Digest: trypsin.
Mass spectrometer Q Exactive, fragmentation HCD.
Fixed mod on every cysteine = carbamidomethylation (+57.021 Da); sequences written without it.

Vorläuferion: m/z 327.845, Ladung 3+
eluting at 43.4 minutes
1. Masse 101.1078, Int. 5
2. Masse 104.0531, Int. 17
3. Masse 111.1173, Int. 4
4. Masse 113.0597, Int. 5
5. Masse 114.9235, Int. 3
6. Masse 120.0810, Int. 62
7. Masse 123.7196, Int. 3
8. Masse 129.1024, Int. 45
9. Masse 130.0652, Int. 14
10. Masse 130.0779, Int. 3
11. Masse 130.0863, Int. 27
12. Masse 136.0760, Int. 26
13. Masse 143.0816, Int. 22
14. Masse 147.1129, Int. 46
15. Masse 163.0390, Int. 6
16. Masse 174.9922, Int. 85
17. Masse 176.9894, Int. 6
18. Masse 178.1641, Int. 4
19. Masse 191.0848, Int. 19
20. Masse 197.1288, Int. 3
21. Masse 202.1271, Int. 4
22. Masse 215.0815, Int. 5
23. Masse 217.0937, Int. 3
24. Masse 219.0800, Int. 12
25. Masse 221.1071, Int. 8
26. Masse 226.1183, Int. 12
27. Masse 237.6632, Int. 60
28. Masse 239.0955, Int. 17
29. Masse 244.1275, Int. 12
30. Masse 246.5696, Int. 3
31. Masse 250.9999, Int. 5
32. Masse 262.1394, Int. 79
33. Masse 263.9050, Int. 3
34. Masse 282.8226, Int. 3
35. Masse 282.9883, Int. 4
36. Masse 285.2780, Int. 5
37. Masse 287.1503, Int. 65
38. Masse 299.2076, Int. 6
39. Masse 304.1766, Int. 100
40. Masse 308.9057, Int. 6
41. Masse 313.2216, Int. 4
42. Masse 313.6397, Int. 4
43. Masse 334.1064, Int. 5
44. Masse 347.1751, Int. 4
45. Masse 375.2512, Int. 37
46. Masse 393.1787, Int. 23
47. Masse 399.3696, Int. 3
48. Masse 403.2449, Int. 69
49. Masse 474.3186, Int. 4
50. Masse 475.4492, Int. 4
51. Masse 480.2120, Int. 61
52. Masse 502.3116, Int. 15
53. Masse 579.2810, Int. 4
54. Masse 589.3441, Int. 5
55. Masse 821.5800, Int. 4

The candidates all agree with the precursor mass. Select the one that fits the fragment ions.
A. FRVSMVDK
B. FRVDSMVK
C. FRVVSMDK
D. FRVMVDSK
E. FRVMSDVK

FRVVSMDK, candidate C. Counting the matched b and y ions gives 6 for A, 5 for B, 10 for C, 5 for D and 5 for E.

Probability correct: 0.99
Ions assigned:
147.11 → y1
262.14 → y2
393.18 → y3
480.21 → y4
579.28 → y5
304.18 → b2
403.24 → b3
202.13 → b3++
502.31 → b4
589.34 → b5
129.10 → y1-H2O
130.09 → y1-NH3
244.13 → y2-H2O
287.15 → b2-NH3
375.25 → a3
474.32 → a4
191.08 → int. SM-CO
219.08 → int. SM
334.11 → int. SMD
101.11 → K immonium
104.05 → M immonium
120.08 → F immonium